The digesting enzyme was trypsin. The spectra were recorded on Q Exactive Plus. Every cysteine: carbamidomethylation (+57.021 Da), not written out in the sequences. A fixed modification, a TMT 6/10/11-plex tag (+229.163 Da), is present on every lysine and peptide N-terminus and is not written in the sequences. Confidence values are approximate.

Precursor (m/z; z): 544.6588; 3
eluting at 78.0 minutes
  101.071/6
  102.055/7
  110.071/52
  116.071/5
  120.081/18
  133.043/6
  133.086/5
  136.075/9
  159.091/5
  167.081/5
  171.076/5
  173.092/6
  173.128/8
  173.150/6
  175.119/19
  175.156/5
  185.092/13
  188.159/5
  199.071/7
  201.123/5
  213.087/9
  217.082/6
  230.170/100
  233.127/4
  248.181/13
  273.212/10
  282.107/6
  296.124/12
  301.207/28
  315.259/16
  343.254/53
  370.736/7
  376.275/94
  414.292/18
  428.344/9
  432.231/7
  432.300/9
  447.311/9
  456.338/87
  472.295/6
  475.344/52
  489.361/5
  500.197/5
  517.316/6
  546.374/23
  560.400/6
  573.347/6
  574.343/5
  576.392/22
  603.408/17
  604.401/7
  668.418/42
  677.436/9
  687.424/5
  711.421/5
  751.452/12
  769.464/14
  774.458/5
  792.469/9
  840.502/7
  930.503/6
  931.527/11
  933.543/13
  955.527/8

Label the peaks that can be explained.
internal-TA 173.092
internal-TV-CO 173.128
internal-PD-CO 185.092
internal-DT-H2O 199.071
internal-TV 201.123
internal-PD 213.087
internal-DT 217.082
intact tag 230.170
a1 315.259
b1 343.254
y1 376.275
a2 428.344
b2 456.338
y2 475.344
internal-PDTAD 500.197
y3 576.392
b4 668.418
y4 677.436
b5-H2O 751.452
b5 769.464
y5-H2O 774.458
y5 792.469
b6 840.502
b7 955.527

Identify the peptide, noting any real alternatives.
#1 LIPDTADTTVK | 0.99

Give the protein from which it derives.
Deoxyribonuclease-1 (DNASE1, Q4AEE3), residues 217 to 227.

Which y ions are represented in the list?
y1, y2, y3, y4 and y5.